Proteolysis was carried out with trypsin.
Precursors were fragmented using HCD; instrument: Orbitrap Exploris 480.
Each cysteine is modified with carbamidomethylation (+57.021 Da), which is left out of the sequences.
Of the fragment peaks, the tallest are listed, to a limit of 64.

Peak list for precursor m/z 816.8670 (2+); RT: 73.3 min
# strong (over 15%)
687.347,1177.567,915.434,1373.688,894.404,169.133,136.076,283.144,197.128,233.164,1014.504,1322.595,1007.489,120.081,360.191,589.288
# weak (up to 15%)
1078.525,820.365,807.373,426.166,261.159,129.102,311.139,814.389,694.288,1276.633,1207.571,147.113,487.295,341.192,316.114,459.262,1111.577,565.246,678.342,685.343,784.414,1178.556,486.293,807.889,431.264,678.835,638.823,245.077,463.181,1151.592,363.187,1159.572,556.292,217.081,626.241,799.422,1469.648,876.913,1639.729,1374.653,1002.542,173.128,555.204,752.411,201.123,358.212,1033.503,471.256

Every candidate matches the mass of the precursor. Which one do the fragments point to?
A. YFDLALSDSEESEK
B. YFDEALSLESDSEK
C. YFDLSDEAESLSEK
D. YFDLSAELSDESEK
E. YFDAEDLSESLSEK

Final answer: B, YFDEALSLESDSEK. Matched b and y ions per candidate: 7 for A, 14 for B, 7 for C, 9 for D and 9 for E.

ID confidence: very strong
Assignments:
| m/z | ion |
|---|---|
| 147.113 | y1 |
| 363.187 | y3 |
| 565.246 | y5 |
| 694.288 | y6 |
| 807.373 | y7 |
| 894.404 | y8 |
| 1007.489 | y9 |
| 1078.525 | y10 |
| 1207.571 | y11 |
| 1322.595 | y12 |
| 311.139 | b2 |
| 426.166 | b3 |
| 555.204 | b4 |
| 626.241 | b5 |
| 129.102 | y1-H2O |
| 283.144 | a2 |
| 316.114 | internal-DEA |
| 463.181 | internal-FDEA |
| 120.081 | immonium F |
| 136.076 | immonium Y |
Apparently also in the isolation window: FIPVYVTENMVGHK, 2+, precursor 817.42. Ions: b2 261.159, y3 341.192, b3 358.212, y6 685.343, y7 814.389, y8 915.434, y9 1014.504, y10 1177.567, y11 1276.633, y12 1373.688